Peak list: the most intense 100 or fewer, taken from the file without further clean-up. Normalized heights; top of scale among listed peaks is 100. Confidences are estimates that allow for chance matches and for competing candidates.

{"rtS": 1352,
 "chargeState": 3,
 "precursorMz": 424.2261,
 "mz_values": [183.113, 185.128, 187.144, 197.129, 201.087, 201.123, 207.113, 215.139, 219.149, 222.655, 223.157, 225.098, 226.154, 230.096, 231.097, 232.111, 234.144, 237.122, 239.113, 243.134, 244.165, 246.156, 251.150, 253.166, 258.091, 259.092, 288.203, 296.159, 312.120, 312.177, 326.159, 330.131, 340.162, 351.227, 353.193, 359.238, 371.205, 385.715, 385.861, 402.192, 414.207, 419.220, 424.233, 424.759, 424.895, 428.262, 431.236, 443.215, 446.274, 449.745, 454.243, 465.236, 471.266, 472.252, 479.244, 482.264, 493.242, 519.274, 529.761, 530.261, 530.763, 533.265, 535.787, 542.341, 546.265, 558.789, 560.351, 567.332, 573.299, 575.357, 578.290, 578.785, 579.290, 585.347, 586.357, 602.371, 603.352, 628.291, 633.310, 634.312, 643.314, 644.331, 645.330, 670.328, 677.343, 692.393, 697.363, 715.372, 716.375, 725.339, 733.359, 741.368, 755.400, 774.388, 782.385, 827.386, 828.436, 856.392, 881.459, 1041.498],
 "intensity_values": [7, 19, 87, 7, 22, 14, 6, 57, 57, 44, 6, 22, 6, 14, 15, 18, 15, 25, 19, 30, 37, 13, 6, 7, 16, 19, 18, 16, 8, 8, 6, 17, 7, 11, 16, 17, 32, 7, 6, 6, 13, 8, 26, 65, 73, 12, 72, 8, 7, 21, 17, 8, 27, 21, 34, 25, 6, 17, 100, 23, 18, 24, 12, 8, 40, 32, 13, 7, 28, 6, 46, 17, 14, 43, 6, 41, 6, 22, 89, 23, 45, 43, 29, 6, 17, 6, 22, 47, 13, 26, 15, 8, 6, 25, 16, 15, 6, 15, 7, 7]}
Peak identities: {"234.144": "y2+ +SK", "371.205": "y3+ +H", "472.252": "y4+ +T", "573.299": "y5+ +T", "644.331": "y6+ +A", "715.372": "y7+ +A", "243.134": "b2+ +LE", "443.215": "b4+ +EA", "519.274": "b10++", "353.193": "y3-H2O+", "454.243": "y4-H2O+", "697.363": "y7-H2O+", "215.139": "a2+", "645.330": "y6+ iso1", "716.375": "y7+ iso1"}
Best hit: LEEALAATTHSK (confidence 99%)
Modified residues: none
Molecular formula: C54H91N15O20
Precursor mass error: -0.0 ppm
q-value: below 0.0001
Source protein: Plectin (LMXM_21_0825, E9AV52)
Order taken from the database: L1-E2, E3-A4, S11-K12
Apparently also in the isolation window: LDAIDAHSAEAR (3+, m/z 423.55): y2+ 246.156, y5+ 533.265, y6+ 670.328, y7+ 741.368, y8+ 856.392

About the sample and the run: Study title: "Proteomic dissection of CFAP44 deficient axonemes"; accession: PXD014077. Organism of origin: Leishmania mexicana MHOM/GT/2001/U1103. Proteolytic enzyme: trypsin. MS2 spectra: HCD, acquired on Q Exactive.